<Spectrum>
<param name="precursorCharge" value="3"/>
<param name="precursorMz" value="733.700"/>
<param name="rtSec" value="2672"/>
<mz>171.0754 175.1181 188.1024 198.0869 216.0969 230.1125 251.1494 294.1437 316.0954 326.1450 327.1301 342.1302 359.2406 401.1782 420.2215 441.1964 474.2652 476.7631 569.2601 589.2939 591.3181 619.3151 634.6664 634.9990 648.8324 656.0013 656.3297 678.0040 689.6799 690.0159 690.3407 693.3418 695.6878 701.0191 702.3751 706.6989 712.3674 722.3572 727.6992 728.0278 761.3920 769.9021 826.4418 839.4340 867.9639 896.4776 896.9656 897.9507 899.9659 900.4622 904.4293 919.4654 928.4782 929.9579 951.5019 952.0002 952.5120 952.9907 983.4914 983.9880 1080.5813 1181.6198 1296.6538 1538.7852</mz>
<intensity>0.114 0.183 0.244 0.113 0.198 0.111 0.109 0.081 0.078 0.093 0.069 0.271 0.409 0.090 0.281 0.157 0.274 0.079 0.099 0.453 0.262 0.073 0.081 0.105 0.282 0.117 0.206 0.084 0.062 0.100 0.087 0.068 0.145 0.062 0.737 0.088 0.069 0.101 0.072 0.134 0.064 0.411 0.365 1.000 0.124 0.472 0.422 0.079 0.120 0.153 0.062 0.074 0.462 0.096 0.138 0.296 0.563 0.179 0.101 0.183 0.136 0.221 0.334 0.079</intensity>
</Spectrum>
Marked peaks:
  839.4340 y7
  702.3751 y6
  952.5120 y8
  928.4782 y15++
  589.2939 y5
  769.9021 y12++
  359.2406 y3
  826.4418 y13++
  1296.6538 y11
  648.8324 y11++
  420.2215 y7++
  474.2652 y4
  591.3181 y10++
  188.1024 a2
  1181.6198 y10
  216.0969 b2
  175.1181 y1
  983.9880 y16-NH3++
  900.4622 y14++ isotope
  695.6878 y17+++
  1080.5813 y9
  728.0278 prec-NH3+++
  867.9639 y14-CH4SO++
  899.9659 y14++
  198.0869 b2-H2O
  230.1125 internal-TQ
  251.1494 internal-LH
  983.4914 y16-H2O++
  326.1450 b3-H2O
  401.1782 b4
  476.7631 y8++
  1538.7852 y12
  919.4654 y15-H2O++
  619.3151 y15+++
  727.6992 prec-H2O+++
  712.3674 prec-CH4SO+++
  327.1301 b3-NH3
  761.3920 y12-NH3++
ID: NTQGM(ox)LK(gg)DTQLHLDDALR - very high, 99%
Elemental formula: C90H151N29O33S
Calculated monoisotopic mass: 2198.0750 Da
Bond coverage: 16 of 17
Order not fixed by the main ion series: A16-L17

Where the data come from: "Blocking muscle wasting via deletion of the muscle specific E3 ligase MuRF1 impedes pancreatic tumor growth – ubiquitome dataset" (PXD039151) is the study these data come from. The sample derives from Mus musculus. The sample: material: tibialis anterior muscle (pooled); extract: diGly (K-ε-GG) ubiquitin remnant peptide enrichment. The enzyme used for digestion was trypsin. The instrument was Orbitrap Fusion Lumos, and the fragmentation method was HCD.